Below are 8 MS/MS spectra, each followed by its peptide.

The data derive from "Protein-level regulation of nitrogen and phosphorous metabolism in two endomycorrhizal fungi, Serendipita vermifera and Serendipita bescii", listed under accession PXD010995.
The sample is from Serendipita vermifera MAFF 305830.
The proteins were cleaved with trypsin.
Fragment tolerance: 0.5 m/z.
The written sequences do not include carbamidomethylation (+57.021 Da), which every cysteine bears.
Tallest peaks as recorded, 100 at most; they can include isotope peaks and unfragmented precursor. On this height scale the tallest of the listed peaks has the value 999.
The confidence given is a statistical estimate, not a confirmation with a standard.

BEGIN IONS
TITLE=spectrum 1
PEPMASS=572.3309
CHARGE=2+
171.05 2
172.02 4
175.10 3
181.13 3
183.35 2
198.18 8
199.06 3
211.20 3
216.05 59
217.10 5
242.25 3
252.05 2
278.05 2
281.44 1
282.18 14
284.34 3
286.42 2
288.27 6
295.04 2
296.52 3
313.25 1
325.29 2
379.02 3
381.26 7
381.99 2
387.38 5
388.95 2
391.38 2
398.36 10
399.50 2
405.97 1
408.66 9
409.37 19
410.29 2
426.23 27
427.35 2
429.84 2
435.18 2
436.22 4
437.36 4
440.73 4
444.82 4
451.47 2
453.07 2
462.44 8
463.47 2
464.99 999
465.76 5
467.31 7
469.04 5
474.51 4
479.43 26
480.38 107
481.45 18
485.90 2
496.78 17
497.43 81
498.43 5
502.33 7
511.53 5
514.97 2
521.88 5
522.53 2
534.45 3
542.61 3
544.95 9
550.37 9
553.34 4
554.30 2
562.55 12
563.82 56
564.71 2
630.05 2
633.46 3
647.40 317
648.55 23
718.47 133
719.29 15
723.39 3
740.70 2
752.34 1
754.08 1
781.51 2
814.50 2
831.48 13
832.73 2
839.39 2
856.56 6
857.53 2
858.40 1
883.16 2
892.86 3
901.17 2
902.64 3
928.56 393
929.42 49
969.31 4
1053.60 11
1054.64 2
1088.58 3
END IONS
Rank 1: TNPLAPYVIR (90%)
Precursor mass error: +2.1 ppm
Organism: Serendipita vermifera
Labelled peaks:
647.40	y5
718.47	y6 +A
928.56	y8 +PL
464.99	y8++
216.05	b2 +TN
426.23	b4 +PL
497.43	b5 +A
479.43	b5-H2O
480.38	b5-NH3
427.35	b4 13C
481.45	b5-NH3 13C
498.43	b5 13C
648.55	y5 13C
719.29	y6 13C
929.42	y8 13C

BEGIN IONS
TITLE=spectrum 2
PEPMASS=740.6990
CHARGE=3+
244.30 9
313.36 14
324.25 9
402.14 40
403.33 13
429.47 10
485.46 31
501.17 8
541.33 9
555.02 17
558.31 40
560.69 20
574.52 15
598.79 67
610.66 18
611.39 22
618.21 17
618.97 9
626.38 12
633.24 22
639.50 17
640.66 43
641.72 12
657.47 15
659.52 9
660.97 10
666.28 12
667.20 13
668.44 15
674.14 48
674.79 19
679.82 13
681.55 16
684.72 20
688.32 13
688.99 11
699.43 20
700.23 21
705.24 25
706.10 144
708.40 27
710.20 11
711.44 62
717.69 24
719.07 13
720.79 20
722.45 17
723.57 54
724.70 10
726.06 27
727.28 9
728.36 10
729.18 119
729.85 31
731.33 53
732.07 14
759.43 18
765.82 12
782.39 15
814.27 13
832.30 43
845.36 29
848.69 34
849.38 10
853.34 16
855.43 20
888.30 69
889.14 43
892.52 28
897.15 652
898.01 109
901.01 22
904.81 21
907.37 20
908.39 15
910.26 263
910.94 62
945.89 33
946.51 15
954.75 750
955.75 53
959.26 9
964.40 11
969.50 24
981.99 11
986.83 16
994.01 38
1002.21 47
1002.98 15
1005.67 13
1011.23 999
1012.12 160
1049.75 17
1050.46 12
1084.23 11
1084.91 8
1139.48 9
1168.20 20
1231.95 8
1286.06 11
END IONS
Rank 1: AQIDPNDVFHNPQSVRPAQS (99%)
Precursor mass error: +1.5 ppm
Organism: Serendipita vermifera
Labelled peaks:
402.14	y4
558.31	y5 +R
969.50	y9
485.46	y9++
848.69	y15++
897.15	y16++ +P
954.75	y17++ +D
1011.23	y18++ +I
910.26	b16++
994.01	b18++ +PA
706.10	b19+++ +Q
855.43	y8-NH3
729.85	b13-H2O++
403.33	y4 13C

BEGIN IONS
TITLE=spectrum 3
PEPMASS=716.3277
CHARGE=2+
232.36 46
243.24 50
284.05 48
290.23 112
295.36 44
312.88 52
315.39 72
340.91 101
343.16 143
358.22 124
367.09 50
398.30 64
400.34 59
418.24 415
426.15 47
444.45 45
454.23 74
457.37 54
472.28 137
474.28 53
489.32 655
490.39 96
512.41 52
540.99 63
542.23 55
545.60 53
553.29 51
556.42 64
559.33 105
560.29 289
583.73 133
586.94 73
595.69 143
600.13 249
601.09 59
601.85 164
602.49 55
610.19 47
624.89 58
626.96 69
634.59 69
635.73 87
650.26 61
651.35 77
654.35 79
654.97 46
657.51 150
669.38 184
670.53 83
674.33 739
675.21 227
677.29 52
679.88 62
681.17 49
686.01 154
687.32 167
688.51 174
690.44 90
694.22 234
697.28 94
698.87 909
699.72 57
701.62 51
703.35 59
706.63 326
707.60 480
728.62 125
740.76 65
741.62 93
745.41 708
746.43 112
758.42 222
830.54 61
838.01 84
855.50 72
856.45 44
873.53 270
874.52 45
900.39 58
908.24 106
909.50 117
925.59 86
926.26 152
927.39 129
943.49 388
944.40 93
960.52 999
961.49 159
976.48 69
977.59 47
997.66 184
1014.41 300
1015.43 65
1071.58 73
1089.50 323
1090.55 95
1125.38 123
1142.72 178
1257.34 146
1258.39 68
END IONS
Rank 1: GGDIESQANAAQDR (99%)
Precursor mass error: +1.6 ppm
Organism: Serendipita vermifera
Labelled peaks:
290.23	y2 +DR
418.24	y3 +Q
489.32	y4 +A
560.29	y5 +A
674.33	y6 +N
745.41	y7 +A
873.53	y8 +Q
960.52	y9 +S
1089.50	y10 +E
601.85	y11++ +I
343.16	b4
472.28	b5 +E
559.33	b6 +S
687.32	b7 +Q
758.42	b8 +A
943.49	b10 +NA
1014.41	b11 +A
1071.58	y10-H2O
454.23	b5-H2O
669.38	b7-H2O
707.60	precursor-H2O++
490.39	y4 13C
670.53	b7-H2O 13C
675.21	y6 13C
746.43	y7 13C
874.52	y8 13C
944.40	b10 13C
961.49	y9 13C
1015.43	b11 13C
1090.55	y10 13C

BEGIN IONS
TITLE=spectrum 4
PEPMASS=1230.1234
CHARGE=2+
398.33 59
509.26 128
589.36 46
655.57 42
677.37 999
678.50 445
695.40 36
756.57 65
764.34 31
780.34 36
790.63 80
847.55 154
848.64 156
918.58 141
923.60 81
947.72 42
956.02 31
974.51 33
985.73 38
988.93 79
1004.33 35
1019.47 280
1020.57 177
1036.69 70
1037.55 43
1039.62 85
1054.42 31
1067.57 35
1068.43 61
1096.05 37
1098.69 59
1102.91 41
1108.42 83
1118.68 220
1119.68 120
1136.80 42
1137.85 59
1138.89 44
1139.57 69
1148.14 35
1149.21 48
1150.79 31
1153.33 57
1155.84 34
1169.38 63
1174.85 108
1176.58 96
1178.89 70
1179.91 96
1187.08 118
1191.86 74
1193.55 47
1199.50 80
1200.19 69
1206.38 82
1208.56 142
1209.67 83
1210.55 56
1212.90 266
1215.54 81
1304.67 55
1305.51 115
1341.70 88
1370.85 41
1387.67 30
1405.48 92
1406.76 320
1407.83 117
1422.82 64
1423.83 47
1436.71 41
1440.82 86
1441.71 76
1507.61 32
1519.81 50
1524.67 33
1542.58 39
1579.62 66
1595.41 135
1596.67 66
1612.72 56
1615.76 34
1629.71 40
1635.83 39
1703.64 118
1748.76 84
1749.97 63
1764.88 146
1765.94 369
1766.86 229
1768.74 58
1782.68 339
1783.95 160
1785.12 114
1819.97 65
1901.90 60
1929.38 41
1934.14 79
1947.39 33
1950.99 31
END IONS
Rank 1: GVNTAAQNGQLTADVTAGLPAGNYR (90%)
Precursor mass error: +5.0 ppm
Organism: Serendipita vermifera
Labelled peaks:
509.26	y4
677.37	y6 +PA
790.63	y7 +L
847.55	y8 +G
918.58	y9 +A
1019.47	y10 +T
1118.68	y11 +V
1304.67	y13 +AD
1405.48	y14 +T
1703.64	y17 +GQL
756.57	b8
1054.42	b11 +GQL
1341.70	b14 +TAD
1440.82	b15 +V
1612.72	b17 +TA
1782.68	b19 +GL
1950.99	b21 +PA
1215.54	y12-H2O
1387.67	y14-H2O
923.60	b10-H2O
1208.56	b13-H2O
1422.82	b15-H2O
1524.67	b16-NH3
1764.88	b19-H2O
1765.94	b19-NH3
678.50	y6 13C
1020.57	y10 13C
1119.68	y11 13C
1441.71	b15 13C
1766.86	b19-NH3 13C

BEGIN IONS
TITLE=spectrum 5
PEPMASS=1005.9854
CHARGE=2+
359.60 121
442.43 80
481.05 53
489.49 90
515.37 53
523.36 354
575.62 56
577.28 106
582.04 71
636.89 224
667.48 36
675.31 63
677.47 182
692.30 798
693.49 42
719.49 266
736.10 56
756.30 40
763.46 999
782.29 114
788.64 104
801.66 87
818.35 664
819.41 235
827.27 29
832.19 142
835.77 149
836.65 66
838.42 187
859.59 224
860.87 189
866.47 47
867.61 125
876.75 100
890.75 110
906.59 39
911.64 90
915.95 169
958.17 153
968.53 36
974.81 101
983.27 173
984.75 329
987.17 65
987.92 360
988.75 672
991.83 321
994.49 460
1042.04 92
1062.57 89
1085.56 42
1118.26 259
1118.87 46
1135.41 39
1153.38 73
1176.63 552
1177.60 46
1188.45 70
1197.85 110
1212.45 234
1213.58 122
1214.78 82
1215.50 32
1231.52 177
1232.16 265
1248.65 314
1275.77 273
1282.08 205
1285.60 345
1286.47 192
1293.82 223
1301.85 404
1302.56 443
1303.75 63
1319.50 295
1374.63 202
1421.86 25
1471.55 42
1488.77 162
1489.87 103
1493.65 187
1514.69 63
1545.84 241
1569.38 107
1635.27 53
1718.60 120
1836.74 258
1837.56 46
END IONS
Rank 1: NFNFNVVNADLAPDGFTR (99%)
Precursor mass error: -1.6 ppm
Organism: Serendipita vermifera
Labelled peaks:
692.30	y6
763.46	y7 +A
876.75	y8 +L
991.83	y9 +D
1062.57	y10 +A
1176.63	y11 +N
1275.77	y12 +V
1374.63	y13 +V
1488.77	y14 +N
523.36	b4
1135.41	b10
1248.65	b11 +L
1319.50	b12 +A
1836.74	b17
577.28	y5-H2O
675.31	y6-NH3
866.47	y16-H2O++
719.49	b6-NH3
1231.52	b11-NH3
1302.56	b12-NH3
1514.69	b14-NH3
818.35	b7-NH3 or y15++
693.49	y6 13C
1177.60	y11 13C
1303.75	b12-NH3 13C
1489.87	y14 13C
1837.56	b17 13C

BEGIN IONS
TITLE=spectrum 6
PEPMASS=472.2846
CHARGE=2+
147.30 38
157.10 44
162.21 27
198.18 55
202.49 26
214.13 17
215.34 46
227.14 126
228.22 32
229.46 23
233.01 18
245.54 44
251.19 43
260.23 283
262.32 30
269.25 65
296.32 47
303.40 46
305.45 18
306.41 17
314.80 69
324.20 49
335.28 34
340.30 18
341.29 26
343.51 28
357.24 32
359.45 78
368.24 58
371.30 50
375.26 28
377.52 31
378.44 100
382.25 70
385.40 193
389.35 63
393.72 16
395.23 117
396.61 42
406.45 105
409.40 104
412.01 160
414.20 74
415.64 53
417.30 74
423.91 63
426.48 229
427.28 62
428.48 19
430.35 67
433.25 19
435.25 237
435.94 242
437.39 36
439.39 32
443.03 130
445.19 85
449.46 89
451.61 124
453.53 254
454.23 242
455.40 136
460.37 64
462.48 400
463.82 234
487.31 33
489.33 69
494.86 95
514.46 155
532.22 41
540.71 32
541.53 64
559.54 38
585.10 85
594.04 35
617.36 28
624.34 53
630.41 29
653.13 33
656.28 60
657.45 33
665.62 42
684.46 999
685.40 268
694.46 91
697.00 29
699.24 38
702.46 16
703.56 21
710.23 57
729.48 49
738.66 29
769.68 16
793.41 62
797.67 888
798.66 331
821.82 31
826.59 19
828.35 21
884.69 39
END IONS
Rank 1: RLDEAVIK (90%)
Precursor mass error: +5.1 ppm
Organism: Serendipita vermifera
Labelled peaks:
147.30	y1 +K
260.23	y2 +I
359.45	y3 +V
559.54	y5 +EA
385.40	b3 +RLD
514.46	b4 +E
684.46	b6 +AV
797.67	b7 +I
541.53	y5-H2O
685.40	b6 13C
798.66	b7 13C

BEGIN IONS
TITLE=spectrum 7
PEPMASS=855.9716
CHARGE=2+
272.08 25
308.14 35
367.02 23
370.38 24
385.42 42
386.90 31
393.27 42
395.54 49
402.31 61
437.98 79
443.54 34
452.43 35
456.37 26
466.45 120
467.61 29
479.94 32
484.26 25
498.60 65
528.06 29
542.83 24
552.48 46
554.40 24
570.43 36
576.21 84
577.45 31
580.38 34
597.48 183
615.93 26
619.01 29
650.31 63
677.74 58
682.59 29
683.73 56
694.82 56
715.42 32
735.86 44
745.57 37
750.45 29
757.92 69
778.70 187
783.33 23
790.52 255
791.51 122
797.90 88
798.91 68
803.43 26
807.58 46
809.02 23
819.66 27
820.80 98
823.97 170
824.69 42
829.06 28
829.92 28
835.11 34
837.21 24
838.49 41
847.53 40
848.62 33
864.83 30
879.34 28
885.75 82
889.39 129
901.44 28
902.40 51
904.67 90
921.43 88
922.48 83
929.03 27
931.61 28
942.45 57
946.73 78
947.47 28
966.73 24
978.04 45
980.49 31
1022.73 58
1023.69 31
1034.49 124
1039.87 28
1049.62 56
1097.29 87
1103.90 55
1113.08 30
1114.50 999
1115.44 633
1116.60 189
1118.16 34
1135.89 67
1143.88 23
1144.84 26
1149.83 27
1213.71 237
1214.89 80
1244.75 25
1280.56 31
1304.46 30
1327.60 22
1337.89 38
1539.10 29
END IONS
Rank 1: GVLDIVPAGVLTGDQTR (99%)
Precursor mass error: -1.5 ppm
Organism: Serendipita vermifera
Labelled peaks:
576.21	y5
790.52	y7 +LT
889.39	y8 +V
1114.50	y11 +PAG
1213.71	y12 +V
597.48	b6
921.43	b10
1034.49	b11 +L
367.02	b4-H2O
791.51	y7 13C
1115.44	y11 13C
1214.89	y12 13C

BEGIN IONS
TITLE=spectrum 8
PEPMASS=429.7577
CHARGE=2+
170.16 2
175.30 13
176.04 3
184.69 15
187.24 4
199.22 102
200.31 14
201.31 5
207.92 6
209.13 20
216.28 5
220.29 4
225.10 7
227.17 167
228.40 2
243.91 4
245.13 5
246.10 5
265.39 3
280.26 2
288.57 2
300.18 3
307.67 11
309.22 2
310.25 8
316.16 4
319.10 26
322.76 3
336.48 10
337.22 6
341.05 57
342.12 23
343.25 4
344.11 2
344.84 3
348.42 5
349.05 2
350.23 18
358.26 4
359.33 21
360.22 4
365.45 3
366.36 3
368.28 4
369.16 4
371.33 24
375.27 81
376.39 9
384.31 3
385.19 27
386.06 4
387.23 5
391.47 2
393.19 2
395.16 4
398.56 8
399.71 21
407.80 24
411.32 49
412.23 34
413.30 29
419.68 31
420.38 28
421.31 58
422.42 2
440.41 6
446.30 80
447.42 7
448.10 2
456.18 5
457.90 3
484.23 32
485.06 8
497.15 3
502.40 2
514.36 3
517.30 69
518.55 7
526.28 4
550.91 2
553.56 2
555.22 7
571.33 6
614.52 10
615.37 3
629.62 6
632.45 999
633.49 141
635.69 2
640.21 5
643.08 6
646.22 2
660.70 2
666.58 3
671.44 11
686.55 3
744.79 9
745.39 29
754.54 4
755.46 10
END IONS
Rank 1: ILDAASIR (99%)
Precursor mass error: +4.4 ppm
Organism: Serendipita vermifera
Labelled peaks:
375.27	y3 +SIR
446.30	y4 +A
517.30	y5 +A
632.45	y6 +D
745.39	y7 +L
227.17	b2 +IL
484.23	b5 +DAA
209.13	b2-H2O
199.22	a2
376.39	y3 13C
447.42	y4 13C
485.06	b5 13C
633.49	y6 13C